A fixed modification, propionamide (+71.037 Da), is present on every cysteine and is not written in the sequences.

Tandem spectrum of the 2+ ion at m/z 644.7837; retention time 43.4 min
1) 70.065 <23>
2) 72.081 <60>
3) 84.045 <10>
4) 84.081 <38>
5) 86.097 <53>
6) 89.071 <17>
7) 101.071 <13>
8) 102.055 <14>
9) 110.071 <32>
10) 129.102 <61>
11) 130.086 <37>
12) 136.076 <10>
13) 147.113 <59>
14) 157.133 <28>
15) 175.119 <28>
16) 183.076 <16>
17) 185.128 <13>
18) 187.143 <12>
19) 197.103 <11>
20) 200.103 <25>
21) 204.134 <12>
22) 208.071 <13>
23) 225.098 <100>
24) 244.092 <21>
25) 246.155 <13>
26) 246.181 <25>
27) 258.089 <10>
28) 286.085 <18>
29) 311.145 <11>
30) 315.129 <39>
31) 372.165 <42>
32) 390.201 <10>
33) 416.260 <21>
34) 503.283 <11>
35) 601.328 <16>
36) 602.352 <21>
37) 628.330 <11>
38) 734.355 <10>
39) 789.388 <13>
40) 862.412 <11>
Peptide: [-17.0265]-QCVDHYNEVK
Reliability: 90%
Modifications: cyclisation to pyroglutamate on the N-terminus | Share of listed intensity explained: 41% | Cleavages seen: 4 of 9 | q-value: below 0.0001
Ions assigned: 72.08: imm. V, 84.05: a1, 84.08: imm. K-NH3, 101.07: imm. Q, 102.06: imm. E, 110.07: imm. H, 129.10: y1-H2O, 130.09: y1-NH3, 136.08: imm. Y, 147.11: y1, 246.18: y2, 258.09: a2, 286.09: b2, 789.39: y6

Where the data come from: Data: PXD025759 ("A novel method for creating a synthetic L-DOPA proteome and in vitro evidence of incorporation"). Organism(s): Homo sapiens. Sample details: strain: SH-SY5Y; material: cell lysate tryptic digest (pooled, untreated cells); treatment: none (unconverted control digest); dose: none. Digestion was done with trypsin. Recorded on Q Exactive.